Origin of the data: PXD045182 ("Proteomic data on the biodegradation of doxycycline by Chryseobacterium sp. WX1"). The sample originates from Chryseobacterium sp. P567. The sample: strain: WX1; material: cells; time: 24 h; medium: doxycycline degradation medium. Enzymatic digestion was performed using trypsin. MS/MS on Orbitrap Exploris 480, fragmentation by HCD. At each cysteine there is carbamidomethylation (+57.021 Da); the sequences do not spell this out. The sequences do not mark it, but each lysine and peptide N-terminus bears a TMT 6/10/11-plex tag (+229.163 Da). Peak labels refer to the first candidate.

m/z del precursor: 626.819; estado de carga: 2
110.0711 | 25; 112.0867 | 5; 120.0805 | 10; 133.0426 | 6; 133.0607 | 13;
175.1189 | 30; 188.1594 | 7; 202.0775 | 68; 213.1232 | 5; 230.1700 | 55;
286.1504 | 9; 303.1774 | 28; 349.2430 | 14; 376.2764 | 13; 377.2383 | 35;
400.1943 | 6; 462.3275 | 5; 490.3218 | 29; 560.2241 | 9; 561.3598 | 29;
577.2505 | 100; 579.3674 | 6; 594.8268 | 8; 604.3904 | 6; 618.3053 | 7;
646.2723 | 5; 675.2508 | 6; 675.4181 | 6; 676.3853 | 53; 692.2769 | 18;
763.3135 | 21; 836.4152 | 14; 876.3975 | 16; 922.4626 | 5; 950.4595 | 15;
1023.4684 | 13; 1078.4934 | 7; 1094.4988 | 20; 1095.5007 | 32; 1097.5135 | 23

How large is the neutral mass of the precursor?
Computed: 1251.623 Da. Method: (m/z − 1.00728) × 2.

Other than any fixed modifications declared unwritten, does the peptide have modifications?
Yes. Modification list: deamidation on N4.

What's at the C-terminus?
R, arginine.

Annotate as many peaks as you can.
175.1189 (y1 +R); 303.1774 (y2 +Q); 577.2505 (y4 +CN); 692.2769 (y5 +N(deam)); 763.3135 (y6 +A); 876.3975 (y7 +I); 377.2383 (b1 +F); 490.3218 (b2 +I); 561.3598 (b3 +A); 676.3853 (b4 +N(deam)); 836.4152 (b5 +C); 950.4595 (b6 +N); 286.1504 (y2-NH3); 400.1943 (y3-NH3); 560.2241 (y4-NH3); 675.2508 (y5-NH3); 349.2430 (a1); 462.3275 (a2); 922.4626 (a6); 618.3053 (p-NH3^2); 112.0867 (R-NH3 immonium); 120.0805 (F immonium); 133.0426 (C(cam) immonium); 230.1700 (cleaved tag)

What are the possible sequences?
- FIAN(deam)CNQR [near certain]